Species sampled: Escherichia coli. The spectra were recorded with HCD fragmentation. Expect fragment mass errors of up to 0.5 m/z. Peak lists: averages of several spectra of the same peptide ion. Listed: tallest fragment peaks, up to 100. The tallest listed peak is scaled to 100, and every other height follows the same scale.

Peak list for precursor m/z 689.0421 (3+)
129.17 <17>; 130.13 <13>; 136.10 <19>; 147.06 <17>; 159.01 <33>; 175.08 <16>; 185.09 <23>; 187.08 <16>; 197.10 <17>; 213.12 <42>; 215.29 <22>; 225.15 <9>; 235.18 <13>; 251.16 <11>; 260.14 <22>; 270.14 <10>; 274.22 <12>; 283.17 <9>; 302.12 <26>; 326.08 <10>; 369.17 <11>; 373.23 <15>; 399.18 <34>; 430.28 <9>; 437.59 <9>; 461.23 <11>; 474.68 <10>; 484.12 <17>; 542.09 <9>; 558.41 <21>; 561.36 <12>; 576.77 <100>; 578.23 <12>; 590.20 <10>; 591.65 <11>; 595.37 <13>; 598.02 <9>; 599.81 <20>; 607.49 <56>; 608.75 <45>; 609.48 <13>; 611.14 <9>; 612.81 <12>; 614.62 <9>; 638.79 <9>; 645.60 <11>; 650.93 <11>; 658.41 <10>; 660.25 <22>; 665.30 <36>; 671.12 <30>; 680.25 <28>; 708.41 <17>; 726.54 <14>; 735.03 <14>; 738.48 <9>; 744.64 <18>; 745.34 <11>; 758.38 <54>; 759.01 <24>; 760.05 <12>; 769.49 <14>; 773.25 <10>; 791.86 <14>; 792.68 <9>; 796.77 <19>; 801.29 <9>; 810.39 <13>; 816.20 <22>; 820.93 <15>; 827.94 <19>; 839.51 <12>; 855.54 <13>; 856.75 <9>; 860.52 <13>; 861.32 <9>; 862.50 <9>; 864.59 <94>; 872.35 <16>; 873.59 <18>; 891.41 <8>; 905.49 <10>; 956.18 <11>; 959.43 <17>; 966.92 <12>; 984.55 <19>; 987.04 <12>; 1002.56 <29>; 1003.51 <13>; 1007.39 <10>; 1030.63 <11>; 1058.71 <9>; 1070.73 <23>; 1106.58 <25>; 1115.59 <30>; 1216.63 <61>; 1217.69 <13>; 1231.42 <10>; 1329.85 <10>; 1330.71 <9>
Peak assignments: 147.06 [y_1]; 159.01 [immonium W]; 197.10 [a_2]; 225.15 [b_2]; 260.14 [y_2]; 373.23 [y_3]; 558.41 [y_9 2+]; 576.77 [y_14 3+]; 607.49 [y_5]; 608.75 [y_10 2+]; 665.30 [y_11 2+]; 758.38 [y_12 2+]; 816.20 [y_13 2+]; 864.59 [y_14 2+]; 873.59 [y_7]; 1002.56 [y_8]; 1003.51 [y_8 isotope]; 1115.59 [y_9]; 1216.63 [y_10]; 1217.69 [y_10 isotope]
Top hit: Q[Gln->pyro-Glu]ILPDWLTIEEHPHLLK (prob. 99%)
Mods: cyclisation to pyroglutamate on Q1 | Molecular formula: C98H149N23O26 | From protein: Metalloprotease PmbA (pmbA, P0AFK0) | Protein positions: 283-299 | Taxon: Escherichia coli